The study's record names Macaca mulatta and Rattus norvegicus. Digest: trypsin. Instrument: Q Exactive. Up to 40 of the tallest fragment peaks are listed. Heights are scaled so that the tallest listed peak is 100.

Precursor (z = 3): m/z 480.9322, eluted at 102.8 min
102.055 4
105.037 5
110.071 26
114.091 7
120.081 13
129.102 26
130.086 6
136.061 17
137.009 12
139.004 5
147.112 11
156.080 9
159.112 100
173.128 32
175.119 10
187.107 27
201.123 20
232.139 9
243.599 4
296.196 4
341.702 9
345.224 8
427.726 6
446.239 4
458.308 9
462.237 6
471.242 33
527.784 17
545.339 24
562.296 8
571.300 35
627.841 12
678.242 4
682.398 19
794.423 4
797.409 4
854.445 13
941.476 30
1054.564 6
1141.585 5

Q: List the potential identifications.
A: SVISLSGDHSIIGR 0.99

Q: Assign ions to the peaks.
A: 175.119 [y1], 232.139 [y2], 345.224 [y3], 458.308 [y4], 545.339 [y5], 682.398 [y6], 341.702 [y6++], 854.445 [y8], 427.726 [y8++], 941.476 [y9], 471.242 [y9++], 1054.564 [y10], 527.784 [y10++], 1141.585 [y11], 571.300 [y11++], 627.841 [y12++], 187.107 [b2], 462.237 [y9-H2O++], 562.296 [y11-H2O++], 159.112 [a2], 173.128 [int. IS-CO], 201.123 [int. IS], 110.071 [imm(H)]

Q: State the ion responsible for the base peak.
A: m/z 159.112 is identified as a2, representing the first 2 residues (SV), charge 1+, minus CO.

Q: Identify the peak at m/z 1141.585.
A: Identity of m/z 1141.585: y11 - the last 11 residues (SLSGDHSIIGR), charge 1+.